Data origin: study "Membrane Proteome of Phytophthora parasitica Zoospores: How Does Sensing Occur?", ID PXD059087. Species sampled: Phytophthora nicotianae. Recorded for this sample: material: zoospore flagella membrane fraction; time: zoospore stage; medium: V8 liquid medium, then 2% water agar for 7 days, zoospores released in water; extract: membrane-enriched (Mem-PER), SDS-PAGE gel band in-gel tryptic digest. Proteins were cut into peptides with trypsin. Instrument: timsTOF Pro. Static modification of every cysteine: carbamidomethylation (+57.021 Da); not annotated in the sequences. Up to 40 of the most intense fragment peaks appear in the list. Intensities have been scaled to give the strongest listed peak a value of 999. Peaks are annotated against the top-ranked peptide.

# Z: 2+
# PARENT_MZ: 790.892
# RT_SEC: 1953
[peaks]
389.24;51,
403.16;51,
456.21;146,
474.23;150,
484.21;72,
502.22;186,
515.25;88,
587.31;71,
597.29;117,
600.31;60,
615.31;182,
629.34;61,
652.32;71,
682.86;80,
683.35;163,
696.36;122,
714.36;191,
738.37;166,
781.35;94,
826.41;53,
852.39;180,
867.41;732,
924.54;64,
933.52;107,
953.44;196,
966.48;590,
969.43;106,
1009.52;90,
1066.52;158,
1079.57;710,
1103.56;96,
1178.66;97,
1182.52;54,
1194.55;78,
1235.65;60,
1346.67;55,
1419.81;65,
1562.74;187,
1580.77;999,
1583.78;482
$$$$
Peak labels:
ion	m/z
y3	389.24
y6	738.37
y7	867.41
y8	966.48
y9	1079.57
y11	1235.65
y12^2+	682.86
b5	502.22
b6	615.31
b7	714.36
y12-18	1346.67
b5-18	484.21
b6-18	597.29
b7-18	696.36
a6	587.31
prec	1580.77
Rank 1: ESEGVLVESFDLEK, 99%
Theoretical neutral mass: 1579.7617 Da; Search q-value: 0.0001; Precursor neutral mass: 1579.769 Da; Stretches of unproven order: E1-S2, G4-V5, S9-D11, L12-K14
Probable co-eluting peptide: TDVAGAITAEFSGDAR, charge 2, m/z 790.88; its peaks: b6 515.25, y7 781.35, y8 852.39, y9 953.44, y10 1066.52